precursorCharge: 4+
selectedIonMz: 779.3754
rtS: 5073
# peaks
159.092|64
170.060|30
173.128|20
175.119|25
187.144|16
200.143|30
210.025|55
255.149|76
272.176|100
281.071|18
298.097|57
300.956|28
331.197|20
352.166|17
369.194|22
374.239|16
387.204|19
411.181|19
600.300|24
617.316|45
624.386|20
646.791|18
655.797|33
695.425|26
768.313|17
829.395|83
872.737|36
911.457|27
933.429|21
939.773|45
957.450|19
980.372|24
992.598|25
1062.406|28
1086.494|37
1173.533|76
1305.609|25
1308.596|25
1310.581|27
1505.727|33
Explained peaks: 272.176 -> a2; 829.395 -> y7; 1173.533 -> y10; 159.092 -> immonium W; 617.316 -> y5; 1086.494 -> y9; 655.797 -> y11^2+; 1310.581 -> y11; 175.119 -> y1; 369.194 -> y3; 387.204 -> b3; 957.450 -> y8; 646.791 -> y11-H2O^2+; 352.166 -> y3-NH3
Sequence: WLSLPDDERPYVYAVHSEQPDTFGHR
Assignment confidence: 0.90
Other contenders: nothing close
PTMs: none
Matched intensity: 43%
Backbone bonds with an ion: 9 of 25
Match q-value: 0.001
Order not shown by the fragments: W1-S3, L4-V15, P20-D21, T22-F23, G24-H25

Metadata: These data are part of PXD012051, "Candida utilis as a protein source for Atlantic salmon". The sample derives from Salmo salar. The sample: material: blood plasma. Peptides were produced with trypsin as the protease. The measurements were made on Q Exactive.